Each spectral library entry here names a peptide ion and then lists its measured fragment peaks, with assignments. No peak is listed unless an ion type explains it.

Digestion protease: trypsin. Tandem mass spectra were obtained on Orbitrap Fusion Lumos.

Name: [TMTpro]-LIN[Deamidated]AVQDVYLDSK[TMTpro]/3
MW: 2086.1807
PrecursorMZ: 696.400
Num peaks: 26
136.0754 15 Y immonium
228.1338 4 int VQ
244.0923 32 int QD
249.1594 8 int YL-CO
277.1537 3 int YL
305.2141 5 tag ion
343.1602 17 int VQD
390.3030 3 a1
418.2977 16 b1
451.3195 23 y1
531.3817 14 b2
538.3512 42 y2
635.3672 6 y3-H2O
646.4084 48 b3
653.3781 61 y3
689.4479 3 a4
717.4454 100 b4
766.4619 33 y4
788.5201 5 a5
816.5135 71 b5
911.5139 2 y5-H2O
929.5247 19 y5
944.5704 4 b6
1059.5985 34 b7
1143.6212 2 y7
1158.6636 6 b8
Confidence in the match: 0.99

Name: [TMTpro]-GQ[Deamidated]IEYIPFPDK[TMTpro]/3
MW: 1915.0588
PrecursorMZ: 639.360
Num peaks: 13
120.0804 29 F immonium
305.2141 16 tag ion
332.2033 25 y3^2+
451.3194 100 y1
491.2776 11 b2
566.3472 29 y2
604.3613 13 b3
663.3984 45 y3
733.4036 53 b4
868.4734 9 a5
896.4702 28 b5
907.5158 17 y5
1009.5541 5 b6
Confidence in the match: 0.98

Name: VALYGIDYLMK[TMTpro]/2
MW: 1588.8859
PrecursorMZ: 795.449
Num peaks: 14
136.0753 15 Y immonium
171.1123 31 b2
284.1964 31 b3
305.2137 13 tag ion
334.1754 19 int LYG
405.2130 19 int ALYG
449.2018 26 int YGID
451.3192 76 y1
582.3593 100 y2
695.4430 59 y3
858.5063 40 y4
973.5322 59 y5
1086.6162 11 y6
1143.6375 25 y7
Confidence in the match: 0.99